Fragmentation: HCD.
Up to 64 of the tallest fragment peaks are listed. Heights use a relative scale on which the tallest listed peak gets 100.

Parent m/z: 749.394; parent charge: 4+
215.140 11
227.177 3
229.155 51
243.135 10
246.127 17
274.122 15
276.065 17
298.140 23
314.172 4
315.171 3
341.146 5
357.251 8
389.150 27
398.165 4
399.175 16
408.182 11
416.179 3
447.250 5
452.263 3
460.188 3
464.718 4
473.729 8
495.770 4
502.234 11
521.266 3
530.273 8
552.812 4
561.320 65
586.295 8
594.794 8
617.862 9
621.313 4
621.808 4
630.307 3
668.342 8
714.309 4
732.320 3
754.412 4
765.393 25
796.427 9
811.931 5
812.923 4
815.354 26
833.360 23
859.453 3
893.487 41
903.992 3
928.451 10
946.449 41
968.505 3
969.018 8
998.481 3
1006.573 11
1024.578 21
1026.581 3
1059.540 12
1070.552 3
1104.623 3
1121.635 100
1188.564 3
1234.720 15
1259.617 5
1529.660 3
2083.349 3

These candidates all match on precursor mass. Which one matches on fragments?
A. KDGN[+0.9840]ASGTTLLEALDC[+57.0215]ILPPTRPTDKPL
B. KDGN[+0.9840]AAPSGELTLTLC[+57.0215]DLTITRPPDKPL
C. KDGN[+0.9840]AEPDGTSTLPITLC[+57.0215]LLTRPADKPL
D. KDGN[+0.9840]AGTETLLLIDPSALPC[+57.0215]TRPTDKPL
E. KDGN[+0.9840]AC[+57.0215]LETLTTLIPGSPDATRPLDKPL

Choose A, KDGN[+0.9840]ASGTTLLEALDC[+57.0215]ILPPTRPTDKPL. Matched b and y fragment ions: 22 for A, 3 for B, 3 for C, 3 for D and 3 for E.

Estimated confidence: 0.99
Interpreted peaks: 1121.635 -> y(10); 561.320 -> y(10)++; 229.155 -> y(2); 946.449 -> b(10); 389.150 -> int. LDC[+57.0215]; 815.354 -> b(9)-H2O; 833.360 -> b(9); 1024.578 -> y(9); 246.127 -> int. C[+57.0215]I-CO; 276.065 -> int. DC[+57.0215]; 1234.720 -> y(11); 274.122 -> int. C[+57.0215]I; 1059.540 -> b(11); 1006.573 -> y(9)-H2O; 502.234 -> int. LDC[+57.0215]I; 215.140 -> int. TL; 408.182 -> b(9)-H2O++; 928.451 -> b(10)-H2O; 243.135 -> int. LE; 617.862 -> y(11)++; 357.251 -> y(3); 594.794 -> b(12)++; 530.273 -> b(11)++; 668.342 -> int. PTRPTD; 473.729 -> b(10)++; 811.931 -> y(14)++; 1259.617 -> b(13); 621.808 -> b(13)-NH3++; 398.165 -> b(4)-H2O; 714.309 -> b(8)-H2O; 464.718 -> b(10)-H2O++; 621.313 -> b(13)-H2O++; 314.172 -> int. LEA; 552.812 -> y(10)-NH3++; 754.412 -> y(13)++; 416.179 -> b(4); 227.177 -> int. LL; 968.505 -> y(17)++; 732.320 -> b(8); 521.266 -> b(11)-H2O++; 1188.564 -> b(12); 1104.623 -> y(10)-NH3; 903.992 -> y(16)++; 630.307 -> b(13)++; 460.188 -> int. ALDC[+57.0215]; 452.263 -> int. PPTR